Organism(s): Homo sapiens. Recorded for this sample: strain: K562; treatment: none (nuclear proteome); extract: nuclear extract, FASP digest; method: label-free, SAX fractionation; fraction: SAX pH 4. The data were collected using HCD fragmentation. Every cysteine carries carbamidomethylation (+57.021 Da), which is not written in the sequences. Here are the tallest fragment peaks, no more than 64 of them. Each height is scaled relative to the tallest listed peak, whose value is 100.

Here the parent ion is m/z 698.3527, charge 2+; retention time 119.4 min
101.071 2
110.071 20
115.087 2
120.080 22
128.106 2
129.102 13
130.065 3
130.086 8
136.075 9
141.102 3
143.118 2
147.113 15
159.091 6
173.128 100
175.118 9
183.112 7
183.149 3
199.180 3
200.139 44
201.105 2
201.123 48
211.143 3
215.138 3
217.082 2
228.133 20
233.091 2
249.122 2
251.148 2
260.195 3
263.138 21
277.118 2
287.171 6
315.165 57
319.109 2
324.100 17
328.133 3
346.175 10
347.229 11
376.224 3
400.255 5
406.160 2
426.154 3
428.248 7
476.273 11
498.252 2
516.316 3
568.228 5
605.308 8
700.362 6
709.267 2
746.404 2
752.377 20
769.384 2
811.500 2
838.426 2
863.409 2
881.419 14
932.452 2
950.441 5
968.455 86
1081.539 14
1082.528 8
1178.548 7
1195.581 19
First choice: SLNISEFEESIK, almost certain, 99%
Calculated mass: 1394.6929 Da
Mass error: -1.5 ppm
Matched intensity: 77%
Bonds covered: 10 of 11
From protein: Kinesin-like protein KIF20B (KIF20B, Q96Q89)
Protein's organism: Homo sapiens
Observed mass: 1394.691 Da
Residues whose order the peaks leave open: S1-L2
Identified fragments:
ion	m/z
y1 +K	147.113
y2 +I	260.195
y3 +S	347.229
y4 +E	476.273
y5 +E	605.308
y6 +F	752.377
y7 +E	881.419
y8 +S	968.455
y9 +I	1081.539
y10 +N	1195.581
b2 +SL	201.123
b3 +N	315.165
b4 +I	428.248
y1-H2O	129.102
y1-NH3	130.086
y7-H2O	863.409
y8-H2O	950.441
y10-NH3	1178.548
b2-H2O	183.112
b5-NH3	498.252
a2	173.128
a3	287.171
a4	400.255
int. LN-CO	200.139
int. SE	217.082
int. LN	228.133
int. EF-CO	249.122
int. EF	277.118
int. EFE	406.160
imm(F)	120.080